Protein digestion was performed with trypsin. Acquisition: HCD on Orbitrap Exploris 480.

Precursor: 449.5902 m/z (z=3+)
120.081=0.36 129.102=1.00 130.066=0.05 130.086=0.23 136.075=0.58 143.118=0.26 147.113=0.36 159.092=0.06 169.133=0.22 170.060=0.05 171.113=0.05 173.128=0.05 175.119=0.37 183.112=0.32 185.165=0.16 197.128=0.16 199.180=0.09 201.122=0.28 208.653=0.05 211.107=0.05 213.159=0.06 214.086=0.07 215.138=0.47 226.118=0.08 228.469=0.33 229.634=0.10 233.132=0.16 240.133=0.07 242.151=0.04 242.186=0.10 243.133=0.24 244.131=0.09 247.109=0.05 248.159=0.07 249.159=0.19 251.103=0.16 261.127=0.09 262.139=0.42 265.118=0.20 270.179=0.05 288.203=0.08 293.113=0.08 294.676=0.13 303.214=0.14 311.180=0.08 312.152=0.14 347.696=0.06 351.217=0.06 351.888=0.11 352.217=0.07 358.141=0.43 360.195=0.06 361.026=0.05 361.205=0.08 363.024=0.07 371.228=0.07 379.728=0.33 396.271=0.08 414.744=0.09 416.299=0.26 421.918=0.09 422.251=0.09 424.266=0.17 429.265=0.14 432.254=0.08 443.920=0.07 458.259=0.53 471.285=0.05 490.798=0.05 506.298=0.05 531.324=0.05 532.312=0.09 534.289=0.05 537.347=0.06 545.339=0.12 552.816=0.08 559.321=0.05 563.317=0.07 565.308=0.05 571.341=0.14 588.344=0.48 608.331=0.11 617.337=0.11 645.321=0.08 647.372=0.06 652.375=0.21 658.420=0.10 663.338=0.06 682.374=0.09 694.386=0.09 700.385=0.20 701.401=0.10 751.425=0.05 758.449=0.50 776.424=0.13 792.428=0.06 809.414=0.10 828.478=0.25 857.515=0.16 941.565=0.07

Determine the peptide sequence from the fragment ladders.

Precursor: m/z 449.5902; charge: 3+; neutral mass: 1345.749 Da.

y series, read from the C-terminus, starting from water plus a proton (19.018):
y1 147.113: +128.095 = K
y2 262.139: +115.026 = D
y3 361.205: +99.066 = V
y4 458.259: +97.054 = P
y5 571.341: +113.082 = L/I
y6 700.385: +129.044 = E
y7 828.478: +128.093 = K
y8 941.565: +113.087 = L/I
From the last y ion up to MH+: 405.19 = a gap that this step does not resolve

b ions, from the N-terminus, starting at a proton (1.007):
b2 243.133: +242.126 = maybe E + L/I, or K + N; order not shown
b(n) 647.372: +404.239 = a gap that this step does not resolve
b(n) 776.424: +129.052 = E

From b 243.133, y 941.565 and the neutral mass: 163.07 = Y

Partial sequence: {242.126}YLKELPVDK. Any L could be I.

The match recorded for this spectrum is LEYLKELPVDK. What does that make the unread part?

242.126: LE, 242.127 by calculation
Peptide mass: 1345.749 Da (calculated).

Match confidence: 0.99
Ions assigned: {"129.102": "y1-H2O", "136.075": "imm. Y", "458.259": "y4", "215.138": "a2", "262.139": "y2", "147.113": "y1", "828.478": "y7", "243.133": "b2", "130.086": "y1-NH3", "700.385": "y6", "312.152": "internal PVD", "571.341": "y5", "776.424": "b6", "617.337": "y10^2", "608.331": "y10-H2O^2", "229.634": "y4^2", "682.374": "y6-H2O", "244.131": "y2-H2O", "414.744": "y7^2", "552.816": "y9^2", "361.205": "y3", "371.228": "internal LKE", "941.565": "y8", "647.372": "b5", "534.289": "internal EYLK", "471.285": "y8^2"}